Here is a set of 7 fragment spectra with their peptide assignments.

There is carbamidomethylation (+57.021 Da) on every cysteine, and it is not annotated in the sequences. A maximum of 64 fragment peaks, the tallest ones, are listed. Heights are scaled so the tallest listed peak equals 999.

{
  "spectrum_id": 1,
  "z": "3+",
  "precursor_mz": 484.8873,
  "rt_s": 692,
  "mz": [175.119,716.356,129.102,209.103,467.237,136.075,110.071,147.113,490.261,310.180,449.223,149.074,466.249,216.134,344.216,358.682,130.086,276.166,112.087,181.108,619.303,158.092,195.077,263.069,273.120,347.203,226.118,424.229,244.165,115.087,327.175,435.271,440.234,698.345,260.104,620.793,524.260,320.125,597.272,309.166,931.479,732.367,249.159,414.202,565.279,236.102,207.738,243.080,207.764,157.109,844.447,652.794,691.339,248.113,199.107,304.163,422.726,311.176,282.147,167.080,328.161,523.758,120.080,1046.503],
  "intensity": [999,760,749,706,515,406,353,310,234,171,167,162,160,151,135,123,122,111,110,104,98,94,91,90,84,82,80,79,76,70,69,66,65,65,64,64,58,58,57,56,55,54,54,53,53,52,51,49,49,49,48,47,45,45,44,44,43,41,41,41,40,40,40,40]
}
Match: MQM(+15.99)DSKPESLDR
Match probability: 99%
Molecular formula: C57H97N17O23S2
Order taken from the database: M1-Q2, S9-D11
Peak annotations:
175.119 → y1
490.261 → y4
619.303 → y5
716.356 → y6
358.682 → y6^2
844.447 → y7
422.726 → y7^2
931.479 → y8
466.249 → y8^2
1046.503 → y9
523.758 → y9^2
597.272 → y10^2
260.104 → b2
157.109 → y1-18
158.092 → y1-17
273.120 → y2-17
698.345 → y6-18
565.279 → y10-64^2
652.794 → y11-17^2
243.080 → b2-17
112.087 → imm. R-17

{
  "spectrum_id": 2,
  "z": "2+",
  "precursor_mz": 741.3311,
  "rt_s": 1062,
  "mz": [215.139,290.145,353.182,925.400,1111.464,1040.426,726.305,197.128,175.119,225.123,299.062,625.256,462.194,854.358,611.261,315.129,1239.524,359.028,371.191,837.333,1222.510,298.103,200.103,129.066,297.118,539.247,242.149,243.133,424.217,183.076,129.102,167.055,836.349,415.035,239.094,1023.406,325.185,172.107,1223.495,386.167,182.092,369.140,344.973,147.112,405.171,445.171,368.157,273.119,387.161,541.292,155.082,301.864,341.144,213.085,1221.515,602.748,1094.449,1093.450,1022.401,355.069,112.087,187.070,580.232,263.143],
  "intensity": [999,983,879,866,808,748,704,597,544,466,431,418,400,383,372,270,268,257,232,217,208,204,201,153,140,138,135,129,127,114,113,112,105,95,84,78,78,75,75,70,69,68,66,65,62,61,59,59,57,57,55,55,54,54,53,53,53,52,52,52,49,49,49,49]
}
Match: EIQADAQTYGDDR
Match probability: 99%
Molecular formula: C60H92N18O26
Order taken from the database: E1-I2
Peak annotations:
175.119 → y1
290.145 → y2
405.171 → y3
462.194 → y4
625.256 → y5
726.305 → y6
854.358 → y7
925.400 → y8
1040.426 → y9
1111.464 → y10
1239.524 → y11
243.133 → b2
371.191 → b3
273.119 → y2-17
387.161 → y3-18
445.171 → y4-17
836.349 → y7-18
837.333 → y7-17
1023.406 → y9-17
1093.450 → y10-18
1221.515 → y11-18
225.123 → b2-18
353.182 → b3-18
424.217 → b4-18
539.247 → b5-18
611.261 → b6-17
215.139 → a2
172.107 → QA-28 internal
187.070 → AD internal
200.103 → QA internal
242.149 → IQ internal
315.129 → QAD internal
386.167 → QADA internal
112.087 → imm. R-17
1094.449 → y10-18 M+1

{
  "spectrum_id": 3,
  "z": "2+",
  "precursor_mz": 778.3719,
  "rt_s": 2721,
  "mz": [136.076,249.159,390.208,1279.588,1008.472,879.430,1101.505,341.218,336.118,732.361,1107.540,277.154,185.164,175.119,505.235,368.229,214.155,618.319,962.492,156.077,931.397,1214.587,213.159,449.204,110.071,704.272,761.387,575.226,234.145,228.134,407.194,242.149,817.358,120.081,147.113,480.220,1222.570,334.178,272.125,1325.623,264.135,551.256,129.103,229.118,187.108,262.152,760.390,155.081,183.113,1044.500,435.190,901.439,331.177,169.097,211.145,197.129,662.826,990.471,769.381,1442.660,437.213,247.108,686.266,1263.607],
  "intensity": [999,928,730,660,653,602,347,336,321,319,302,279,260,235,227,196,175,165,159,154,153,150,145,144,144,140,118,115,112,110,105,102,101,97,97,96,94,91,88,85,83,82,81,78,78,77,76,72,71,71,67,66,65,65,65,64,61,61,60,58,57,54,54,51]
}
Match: LYGDVEFNLDGASR
Match probability: 99%
Molecular formula: C68H102N18O24
Order taken from the database: G11-A12
Peak annotations:
175.119 → y1
262.152 → y2
390.208 → y4
505.235 → y5
618.319 → y6
732.361 → y7
879.430 → y8
1008.472 → y9
1107.540 → y10
1222.570 → y11
1279.588 → y12
1442.660 → y13
277.154 → b2
334.178 → b3
449.204 → b4
990.471 → y9-18
249.159 → a2
228.134 → NL internal
229.118 → VE internal
272.125 → GDV internal
336.118 → YGD internal
120.081 → imm. F
136.076 → imm. Y

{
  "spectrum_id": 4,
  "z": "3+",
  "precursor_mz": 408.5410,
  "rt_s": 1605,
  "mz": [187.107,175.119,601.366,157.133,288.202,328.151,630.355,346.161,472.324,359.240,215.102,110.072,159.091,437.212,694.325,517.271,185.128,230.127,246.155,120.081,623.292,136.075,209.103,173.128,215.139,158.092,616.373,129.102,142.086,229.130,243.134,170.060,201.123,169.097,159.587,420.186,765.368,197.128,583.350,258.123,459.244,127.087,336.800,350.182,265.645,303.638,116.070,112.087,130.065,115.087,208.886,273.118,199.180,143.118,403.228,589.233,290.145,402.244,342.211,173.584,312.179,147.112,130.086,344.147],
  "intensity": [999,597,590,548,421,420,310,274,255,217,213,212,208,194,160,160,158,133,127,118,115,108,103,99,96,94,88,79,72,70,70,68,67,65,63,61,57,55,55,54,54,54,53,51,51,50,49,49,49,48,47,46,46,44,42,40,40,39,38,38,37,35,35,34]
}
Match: HAHLAAWFDR
Match probability: 99%
Molecular formula: C57H78N18O13
Order taken from the database: H1-A2
Peak annotations:
175.119 → y1
290.145 → y2
437.212 → y3
623.292 → y4
694.325 → y5
765.368 → y6
209.103 → b2
346.161 → b3
173.584 → b3^2
459.244 → b4
230.127 → b4^2
265.645 → b5^2
158.092 → y1-17
273.118 → y2-17
420.186 → y3-17
303.638 → y4-17^2
328.151 → b3-18
110.072 → imm. H
112.087 → imm. R-17
120.081 → imm. F
159.091 → imm. W

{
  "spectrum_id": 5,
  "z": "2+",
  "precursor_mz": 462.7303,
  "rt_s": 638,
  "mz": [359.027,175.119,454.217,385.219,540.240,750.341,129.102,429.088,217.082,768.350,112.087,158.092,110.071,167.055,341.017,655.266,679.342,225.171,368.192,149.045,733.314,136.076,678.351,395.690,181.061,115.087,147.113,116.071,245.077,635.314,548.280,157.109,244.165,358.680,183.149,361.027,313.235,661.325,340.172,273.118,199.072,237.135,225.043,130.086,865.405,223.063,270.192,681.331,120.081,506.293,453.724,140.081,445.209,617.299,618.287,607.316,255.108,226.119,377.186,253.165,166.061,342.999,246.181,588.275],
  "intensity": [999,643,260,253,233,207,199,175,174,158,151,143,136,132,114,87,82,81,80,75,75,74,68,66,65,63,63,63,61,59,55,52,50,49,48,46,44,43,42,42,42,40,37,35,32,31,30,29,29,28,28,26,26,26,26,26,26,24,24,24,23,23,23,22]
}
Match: RLDYSDR
Match probability: 99%
Molecular formula: C38H61N13O14
Order taken from the database: none
Peak annotations:
175.119 → y1
540.240 → y4
655.266 → y5
768.350 → y6
270.192 → b2
385.219 → b3
548.280 → b4
635.314 → b5
750.341 → b6
157.109 → y1-18
158.092 → y1-17
273.118 → y2-17
253.165 → b2-17
368.192 → b3-17
617.299 → b5-18
618.287 → b5-17
733.314 → b6-17
607.316 → a5
453.724 → p-18^2
454.217 → p-17^2
112.087 → imm. R-17
136.076 → imm. Y

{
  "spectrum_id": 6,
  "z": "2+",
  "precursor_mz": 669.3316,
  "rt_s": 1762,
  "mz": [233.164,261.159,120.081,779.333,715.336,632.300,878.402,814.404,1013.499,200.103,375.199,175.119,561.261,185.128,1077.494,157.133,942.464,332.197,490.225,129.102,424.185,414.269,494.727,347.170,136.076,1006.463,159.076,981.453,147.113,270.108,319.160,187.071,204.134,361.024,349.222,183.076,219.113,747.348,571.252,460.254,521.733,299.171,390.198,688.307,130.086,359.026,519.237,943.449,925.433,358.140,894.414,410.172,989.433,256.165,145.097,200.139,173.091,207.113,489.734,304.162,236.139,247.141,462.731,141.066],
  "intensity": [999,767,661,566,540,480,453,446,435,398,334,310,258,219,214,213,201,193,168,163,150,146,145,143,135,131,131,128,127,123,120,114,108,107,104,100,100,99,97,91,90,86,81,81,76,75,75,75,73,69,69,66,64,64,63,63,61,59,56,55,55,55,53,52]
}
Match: LFAQVM(+15.99)AADAER
Match probability: 99%
Molecular formula: C57H92N16O19S
Order taken from the database: L1-F2
Peak annotations:
175.119 → y1
304.162 → y2
375.199 → y3
490.225 → y4
561.261 → y5
632.300 → y6
779.333 → y7
878.402 → y8
1006.463 → y9
1077.494 → y10
261.159 → b2
332.197 → b3
460.254 → b4
715.336 → y7-64
814.404 → y8-64
942.464 → y9-64
989.433 → y9-17
494.727 → y9-18^2
1013.499 → y10-64
233.164 → a2
159.076 → AD-28 internal
187.071 → AD internal
200.103 → AQ internal
219.113 → FA internal
299.171 → AQV internal
347.170 → FAQ internal
120.081 → imm. F

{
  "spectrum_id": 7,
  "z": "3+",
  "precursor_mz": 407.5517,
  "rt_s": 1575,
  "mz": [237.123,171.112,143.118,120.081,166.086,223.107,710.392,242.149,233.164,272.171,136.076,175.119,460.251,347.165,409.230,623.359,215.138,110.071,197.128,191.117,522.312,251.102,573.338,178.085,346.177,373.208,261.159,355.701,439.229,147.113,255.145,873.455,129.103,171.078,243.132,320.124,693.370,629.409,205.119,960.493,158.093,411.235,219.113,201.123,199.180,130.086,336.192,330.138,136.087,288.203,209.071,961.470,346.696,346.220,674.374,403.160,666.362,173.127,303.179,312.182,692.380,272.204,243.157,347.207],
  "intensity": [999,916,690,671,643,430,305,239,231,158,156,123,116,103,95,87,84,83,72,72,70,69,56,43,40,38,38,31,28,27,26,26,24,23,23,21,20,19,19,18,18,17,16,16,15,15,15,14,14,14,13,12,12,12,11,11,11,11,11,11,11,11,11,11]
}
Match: FISYSTLHPR
Match probability: 99%
Molecular formula: C57H85N15O15
Order taken from the database: F1-I2
Peak annotations:
175.119 → y1
272.171 → y2
409.230 → y3
205.119 → y3^2
522.312 → y4
623.359 → y5
312.182 → y5^2
710.392 → y6
355.701 → y6^2
873.455 → y7
960.493 → y8
261.159 → b2
158.093 → y1-17
255.145 → y2-17
303.179 → y5-18^2
692.380 → y6-18
693.370 → y6-17
346.696 → y6-18^2
233.164 → a2
439.229 → STLH internal
110.071 → imm. H
120.081 → imm. F
136.076 → imm. Y

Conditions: The protein sample was treated with trypsin for digestion. The instrument in this experiment was Q Exactive; ions were fragmented by HCD.